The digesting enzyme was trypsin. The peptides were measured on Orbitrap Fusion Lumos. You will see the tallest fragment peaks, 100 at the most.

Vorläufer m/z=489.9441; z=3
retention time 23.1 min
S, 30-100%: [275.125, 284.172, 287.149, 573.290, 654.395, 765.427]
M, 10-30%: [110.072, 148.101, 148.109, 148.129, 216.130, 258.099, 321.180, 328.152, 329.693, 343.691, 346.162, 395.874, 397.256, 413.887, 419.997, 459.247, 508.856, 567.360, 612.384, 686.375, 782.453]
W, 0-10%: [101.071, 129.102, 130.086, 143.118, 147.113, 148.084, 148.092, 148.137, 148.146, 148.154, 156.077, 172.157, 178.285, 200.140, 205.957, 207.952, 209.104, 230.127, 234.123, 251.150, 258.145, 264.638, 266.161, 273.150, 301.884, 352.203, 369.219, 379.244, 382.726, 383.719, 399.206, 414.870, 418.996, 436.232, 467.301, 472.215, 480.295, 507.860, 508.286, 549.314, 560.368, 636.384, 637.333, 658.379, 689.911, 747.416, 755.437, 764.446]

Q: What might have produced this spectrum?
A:
* HHALNIQSGILHK (99%)

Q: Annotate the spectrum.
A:
ion	m/z
immonium Q	101.07
immonium H	110.07
y_1-H2O	129.10
y_1-NH3	130.09
y_1	147.11
int HA	209.10
b_4++	230.13
int LH	251.15
int SGI	258.15
y_2-H2O	266.16
b_2	275.13
y_2	284.17
b_5++	287.15
b_3-H2O	328.15
b_6++	343.69
b_3	346.16
y_3-H2O	379.24
y_7-H2O++	382.73
y_3	397.26
b_7-NH3++	399.21
int HALN	436.23
b_4	459.25
y_5	567.36
b_5	573.29
y_6-H2O	636.38
y_6	654.40
a_6	658.38
b_6	686.38
y_7-H2O	764.45
y_7-NH3	765.43
y_7	782.45

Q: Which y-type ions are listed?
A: y1, y2, y3, y5, y6 and y7.

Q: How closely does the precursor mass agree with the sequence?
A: Using the theoretical m/z of 489.9442, one obtains an error of -0.1 ppm.

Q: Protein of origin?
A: Teneurin-4 (TENM4, Q6N022), residues 1176 to 1188.

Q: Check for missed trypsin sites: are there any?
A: None present.